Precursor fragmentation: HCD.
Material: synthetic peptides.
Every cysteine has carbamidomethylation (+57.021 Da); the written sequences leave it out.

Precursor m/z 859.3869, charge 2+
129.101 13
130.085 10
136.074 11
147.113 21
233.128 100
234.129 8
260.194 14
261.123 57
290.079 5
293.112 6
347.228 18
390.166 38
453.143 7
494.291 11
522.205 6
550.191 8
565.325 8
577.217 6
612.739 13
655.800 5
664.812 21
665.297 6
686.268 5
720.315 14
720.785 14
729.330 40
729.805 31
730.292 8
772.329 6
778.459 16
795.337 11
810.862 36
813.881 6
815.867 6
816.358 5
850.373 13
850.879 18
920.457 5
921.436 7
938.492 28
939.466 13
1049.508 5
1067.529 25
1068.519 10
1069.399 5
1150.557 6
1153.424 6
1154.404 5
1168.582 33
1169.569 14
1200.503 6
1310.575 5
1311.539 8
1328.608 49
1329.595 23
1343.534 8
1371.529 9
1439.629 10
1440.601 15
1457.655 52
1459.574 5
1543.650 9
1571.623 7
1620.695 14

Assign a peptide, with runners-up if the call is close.
PYECTECGRAFSLK
P(correct): 0.99

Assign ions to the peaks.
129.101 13 y(1)-H2O
130.085 10 y(1)-NH3
136.074 11 Y immonium
147.113 21 y(1)
233.128 100 a(2)
234.129 8 ?
260.194 14 y(2)
261.123 57 b(2)
290.079 5 internal EC
293.112 6 internal YE
347.228 18 y(3)
390.166 38 b(3)
453.143 7 internal YEC
494.291 11 y(4)
522.205 6 a(4)
550.191 8 b(4)
565.325 8 y(5)
577.217 6 b(9)++
612.739 13 b(10)++
655.800 5 y(11)-H2O++
664.812 21 y(11)++
665.297 6 ?
686.268 5 b(11)++
720.315 14 y(12)-H2O++
720.785 14 b(12)-H2O++
729.330 40 y(12)++
729.805 31 b(12)++
730.292 8 ?
772.329 6 ?
778.459 16 y(7)
795.337 11 ?
810.862 36 y(13)++
813.881 6 ?
815.867 6 ?
816.358 5 ?
850.373 13 precursor-H2O++
850.879 18 precursor-NH3++
920.457 5 ?
921.436 7 ?
938.492 28 y(8)
939.466 13 ?
1049.508 5 y(9)-H2O
1067.529 25 y(9)
1068.519 10 ?
1069.399 5 ?
1150.557 6 y(10)-H2O
1153.424 6 b(9)
1154.404 5 ?
1168.582 33 y(10)
1169.569 14 ?
1200.503 6 ?
1310.575 5 y(11)-H2O
1311.539 8 ?
1328.608 49 y(11)
1329.595 23 ?
1343.534 8 ?
1371.529 9 b(11)
1439.629 10 y(12)-H2O
1440.601 15 y(12)-NH3
1457.655 52 y(12)
1459.574 5 ?
1543.650 9 ?
1571.623 7 ?
1620.695 14 y(13)

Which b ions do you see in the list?
b2, b3, b4, b9, b10, b11 and b12.